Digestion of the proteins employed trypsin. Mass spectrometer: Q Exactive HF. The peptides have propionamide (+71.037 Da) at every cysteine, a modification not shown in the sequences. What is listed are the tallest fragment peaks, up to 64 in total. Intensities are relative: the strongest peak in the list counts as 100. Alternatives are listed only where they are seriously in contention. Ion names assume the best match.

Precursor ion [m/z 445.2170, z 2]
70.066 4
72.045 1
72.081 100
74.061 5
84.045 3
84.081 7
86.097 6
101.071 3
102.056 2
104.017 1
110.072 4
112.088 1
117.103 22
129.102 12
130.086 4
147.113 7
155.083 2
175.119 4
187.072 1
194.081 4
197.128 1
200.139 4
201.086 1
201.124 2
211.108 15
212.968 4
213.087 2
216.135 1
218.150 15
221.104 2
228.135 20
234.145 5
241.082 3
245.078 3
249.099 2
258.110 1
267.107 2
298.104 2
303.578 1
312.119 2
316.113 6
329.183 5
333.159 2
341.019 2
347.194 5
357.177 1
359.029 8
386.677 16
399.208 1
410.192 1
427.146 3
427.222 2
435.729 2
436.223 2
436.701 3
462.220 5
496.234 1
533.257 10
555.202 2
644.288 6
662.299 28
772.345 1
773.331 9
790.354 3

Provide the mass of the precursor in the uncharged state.
It comes to 888.419 Da, via (m/z − 1.00728) × 2.

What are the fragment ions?
Imm-V 72.081; Imm-E-H2O 84.045; Imm-K-NH3 84.081; Imm-Q 101.071; Imm-E 102.056; y1-H2O 129.102; y1-NH3 130.086; y1 147.113; internal AD 187.072; a2 200.139; internal EA 201.086; y2-NH3 201.124; b2-NH3 211.108; y2 218.150; b2 228.135; internal DE 245.078; internal QE 258.110; internal EAD-H2O 298.104; internal EAD 316.113; a3 329.183; y3 347.194; b3 357.177; y7-H2O++ 386.677; p-NH3++ 436.701; y4 462.220; y5 533.257; y6-H2O 644.288; y6 662.299; y7-H2O 772.345; y7-NH3 773.331; y7 790.354

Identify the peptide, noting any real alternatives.
VQEADEAK
Probability: 0.99